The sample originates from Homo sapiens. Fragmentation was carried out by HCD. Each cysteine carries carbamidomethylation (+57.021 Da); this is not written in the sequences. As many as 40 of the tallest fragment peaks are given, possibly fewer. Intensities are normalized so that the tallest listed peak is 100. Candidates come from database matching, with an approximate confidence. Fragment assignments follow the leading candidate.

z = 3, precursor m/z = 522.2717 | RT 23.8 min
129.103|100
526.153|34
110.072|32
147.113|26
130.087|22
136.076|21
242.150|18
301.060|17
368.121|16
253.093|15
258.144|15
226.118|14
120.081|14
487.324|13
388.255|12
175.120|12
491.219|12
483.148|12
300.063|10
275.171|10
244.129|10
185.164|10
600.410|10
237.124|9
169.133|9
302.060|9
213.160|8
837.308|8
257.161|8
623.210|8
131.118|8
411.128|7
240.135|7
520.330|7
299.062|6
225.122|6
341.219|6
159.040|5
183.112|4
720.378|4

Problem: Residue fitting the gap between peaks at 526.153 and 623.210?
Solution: Delta = 97.057; match: proline (P) (residue mass 97.053).

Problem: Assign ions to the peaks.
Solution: 110.072 = immonium H | 129.103 = y_1-H2O | 130.087 = y_1-NH3 | 147.113 = y_1 | 159.040 = b_1 | 257.161 = y_2-H2O | 258.144 = y_2-NH3 | 275.171 = y_2 | 341.219 = internal VLQ | 368.121 = internal DHD | 388.255 = y_3 | 411.128 = b_3 | 487.324 = y_4 | 520.330 = y_9²⁺ | 526.153 = b_4 | 600.410 = y_5 | 623.210 = b_5 | 837.308 = b_7

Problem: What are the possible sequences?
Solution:
  [+43.0058]-DDHDPVDKIVLQK 0.99

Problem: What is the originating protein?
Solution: Heterogeneous nuclear ribonucleoproteins A2/B1 (HNRNPA2B1, P22626), residues 161 to 173.

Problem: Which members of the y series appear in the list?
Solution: y1, y2, y3, y4, y5 and y9.

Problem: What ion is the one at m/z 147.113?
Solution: That peak, m/z 147.113, is y_1: the last residue (K), charge 1+.